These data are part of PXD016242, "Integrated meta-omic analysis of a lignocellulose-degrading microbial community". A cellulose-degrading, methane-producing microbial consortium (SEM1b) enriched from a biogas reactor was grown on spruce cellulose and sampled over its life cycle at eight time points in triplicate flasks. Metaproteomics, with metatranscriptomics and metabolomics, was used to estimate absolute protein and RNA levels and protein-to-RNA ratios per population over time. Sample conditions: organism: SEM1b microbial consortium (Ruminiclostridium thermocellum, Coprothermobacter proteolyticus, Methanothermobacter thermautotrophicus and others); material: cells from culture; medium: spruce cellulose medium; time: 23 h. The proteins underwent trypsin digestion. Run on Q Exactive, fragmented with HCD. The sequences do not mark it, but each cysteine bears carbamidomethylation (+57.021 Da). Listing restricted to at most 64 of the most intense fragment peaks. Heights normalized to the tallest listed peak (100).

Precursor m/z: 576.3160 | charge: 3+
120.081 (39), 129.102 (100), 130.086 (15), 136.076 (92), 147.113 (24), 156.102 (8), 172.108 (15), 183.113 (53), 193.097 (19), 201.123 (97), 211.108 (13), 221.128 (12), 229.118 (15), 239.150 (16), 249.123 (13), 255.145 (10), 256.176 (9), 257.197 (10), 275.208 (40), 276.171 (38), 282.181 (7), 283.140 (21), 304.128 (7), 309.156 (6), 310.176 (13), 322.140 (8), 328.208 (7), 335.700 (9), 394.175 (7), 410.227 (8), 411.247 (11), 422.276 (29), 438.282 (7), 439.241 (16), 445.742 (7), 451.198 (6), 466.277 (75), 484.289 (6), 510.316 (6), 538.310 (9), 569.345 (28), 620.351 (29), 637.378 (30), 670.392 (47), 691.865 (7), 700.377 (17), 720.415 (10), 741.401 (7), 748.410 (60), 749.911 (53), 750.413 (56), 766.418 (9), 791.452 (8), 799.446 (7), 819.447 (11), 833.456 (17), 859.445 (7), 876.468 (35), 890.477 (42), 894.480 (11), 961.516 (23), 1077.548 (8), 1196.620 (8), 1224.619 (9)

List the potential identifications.
EVVRPGQAGYTFFKK (confident)

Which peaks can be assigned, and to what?
- imm(F), 120.08
- y(1)-H2O, 129.10
- y(1)-NH3, 130.09
- imm(Y), 136.08
- y(1), 147.11
- a(2), 201.12
- b(2)-H2O, 211.11
- internal TF-CO, 221.13
- b(2), 229.12
- internal TF, 249.12
- internal VR, 256.18
- y(2)-H2O, 257.20
- y(2), 275.21
- internal FK, 276.17
- internal PGQ, 283.14
- internal GYT-H2O, 304.13
- b(3)-H2O, 310.18
- internal GYT, 322.14
- y(5)++, 335.70
- b(8)-H2O++, 410.23
- y(3), 422.28
- internal RPGQ, 439.24
- y(7)++, 445.74
- b(4)-H2O, 466.28
- b(4), 484.29
- y(4), 569.35
- b(6)-H2O, 620.35
- y(5), 670.39
- y(12)-NH3++, 691.87
- y(12)++, 700.38
- y(13)-NH3++, 741.40
- b(7)-H2O, 748.41
- y(13)++, 749.91
- y(13)++ isotope, 750.41
- b(7), 766.42
- y(14)++, 799.45
- b(8)-H2O, 819.45
- y(6), 833.46
- b(9)-H2O, 876.47
- y(7), 890.48
- b(9), 894.48
- y(8), 961.52

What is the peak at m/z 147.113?
Peak m/z 147.113 -> y(1): the last residue (K), charge 1+.

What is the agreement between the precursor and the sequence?
The error is +3.4 ppm relative to the theoretical m/z of 576.3140.

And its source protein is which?
Chorismate synthase (aroC, A3DDD8, Acetivibrio thermocellus), residues 118 to 132.

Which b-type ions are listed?
b2, b4, b7 and b9.